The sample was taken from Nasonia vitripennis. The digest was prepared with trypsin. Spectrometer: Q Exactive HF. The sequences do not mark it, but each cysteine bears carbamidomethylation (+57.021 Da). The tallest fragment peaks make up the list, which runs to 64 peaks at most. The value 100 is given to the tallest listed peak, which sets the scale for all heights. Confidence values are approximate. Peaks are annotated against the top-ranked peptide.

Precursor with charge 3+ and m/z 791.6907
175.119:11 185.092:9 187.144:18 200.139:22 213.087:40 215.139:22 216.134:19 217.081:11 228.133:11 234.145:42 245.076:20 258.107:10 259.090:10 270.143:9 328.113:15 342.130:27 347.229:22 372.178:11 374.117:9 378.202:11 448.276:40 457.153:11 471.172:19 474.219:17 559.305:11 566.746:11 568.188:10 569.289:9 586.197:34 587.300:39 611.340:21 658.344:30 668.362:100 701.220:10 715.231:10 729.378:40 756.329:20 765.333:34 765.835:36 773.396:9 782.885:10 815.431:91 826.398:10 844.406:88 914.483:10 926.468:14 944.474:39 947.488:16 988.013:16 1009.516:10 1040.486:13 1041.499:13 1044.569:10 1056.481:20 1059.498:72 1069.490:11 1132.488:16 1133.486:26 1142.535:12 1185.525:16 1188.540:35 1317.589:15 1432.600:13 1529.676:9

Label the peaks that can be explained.
mz,ion
234.145,y2 +SK
347.229,y3 +L
448.276,y4 +T
611.340,y5 +Y
668.362,y6 +G
815.431,y7 +F
944.474,y8 +E
1059.498,y9 +D
1188.540,y10 +E
1317.589,y11 +E
1432.600,y12 +D
1529.676,y13 +P
765.333,y13++
216.134,b2 +SK
474.219,b4 +EE
587.300,b5 +I
658.344,b6 +A
729.378,b7 +A
844.406,b8 +D
1056.481,b10 +PD
1185.525,b11 +E
926.468,y8-H2O
1041.499,y9-H2O
756.329,y13-H2O++
569.289,b5-H2O
826.398,b8-H2O
559.305,a5
185.092,int DP-CO
187.144,int TL-CO
213.087,int DP
215.139,int TL
217.081,int DE-CO
245.076,int DE
258.107,int AAD
259.090,int EE
328.113,int DPD
342.130,int PDE
372.178,int EEI
374.117,int DEE
378.202,int YTL
457.153,int DPDE
471.172,int PDEE
586.197,int PDEED
765.835,y13++ 13C

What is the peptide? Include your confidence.
SKEEIAADPDEEDEFGYTLSK (99%)

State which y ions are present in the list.
y2, y3, y4, y5, y6, y7, y8, y9, y10, y11, y12 and y13.

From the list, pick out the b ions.
b2, b4, b5, b6, b7, b8, b10 and b11.

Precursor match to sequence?
The expected m/z is 791.6921, making the error -1.7 ppm.